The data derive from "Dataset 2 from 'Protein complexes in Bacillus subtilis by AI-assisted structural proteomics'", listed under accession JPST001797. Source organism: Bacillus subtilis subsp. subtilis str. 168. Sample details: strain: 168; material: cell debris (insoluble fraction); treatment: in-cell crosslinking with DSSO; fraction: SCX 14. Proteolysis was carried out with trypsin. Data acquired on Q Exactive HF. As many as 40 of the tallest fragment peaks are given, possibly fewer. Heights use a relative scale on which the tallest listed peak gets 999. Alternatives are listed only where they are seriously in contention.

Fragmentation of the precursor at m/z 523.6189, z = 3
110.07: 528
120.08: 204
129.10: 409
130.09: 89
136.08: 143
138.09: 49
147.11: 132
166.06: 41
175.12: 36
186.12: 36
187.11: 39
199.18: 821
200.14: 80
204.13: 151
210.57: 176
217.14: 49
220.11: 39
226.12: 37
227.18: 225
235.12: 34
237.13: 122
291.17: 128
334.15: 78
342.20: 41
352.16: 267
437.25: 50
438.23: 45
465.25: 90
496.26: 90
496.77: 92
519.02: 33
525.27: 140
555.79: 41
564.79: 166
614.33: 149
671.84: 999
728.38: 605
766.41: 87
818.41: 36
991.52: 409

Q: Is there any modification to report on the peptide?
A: No, nothing to report.

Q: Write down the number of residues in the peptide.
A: Number of residues: 15.

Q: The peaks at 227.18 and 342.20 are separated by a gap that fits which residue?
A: The step is 115.02; aspartate (D) has residue mass 115.03 and matches it.

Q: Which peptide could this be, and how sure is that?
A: LLDVHPQGAISFSGK
How sure: 0.99
Alternatives: none in contention

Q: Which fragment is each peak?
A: 110.07 (immonium H) | 120.08 (immonium F) | 129.10 (y1-H2O) | 130.09 (y1-NH3) | 147.11 (y1) | 186.12 (y2-H2O) | 187.11 (y2-NH3) | 199.18 (a2) | 204.13 (y2) | 226.12 (int. PQ) | 227.18 (b2) | 235.12 (int. HP) | 237.13 (int. VH) | 291.17 (y3) | 342.20 (b3) | 352.16 (int. DVH) | 438.23 (y4) | 465.25 (int. LDVH) | 496.26 (y10^2) | 496.77 (y10^2 M+1) | 525.27 (y5) | 555.79 (y11-H2O^2) | 564.79 (y11^2) | 614.33 (y12^2) | 671.84 (y13^2) | 728.38 (y14^2) | 766.41 (y8) | 991.52 (y10)

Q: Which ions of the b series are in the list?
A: b2 and b3.

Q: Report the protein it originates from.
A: Iron-uptake system-binding protein (feuA, P40409), residues 71 to 85.

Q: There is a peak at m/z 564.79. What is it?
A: m/z 564.79 is labelled y11^2, which refers to the last 11 residues (HPQGAISFSGK), charge 2+.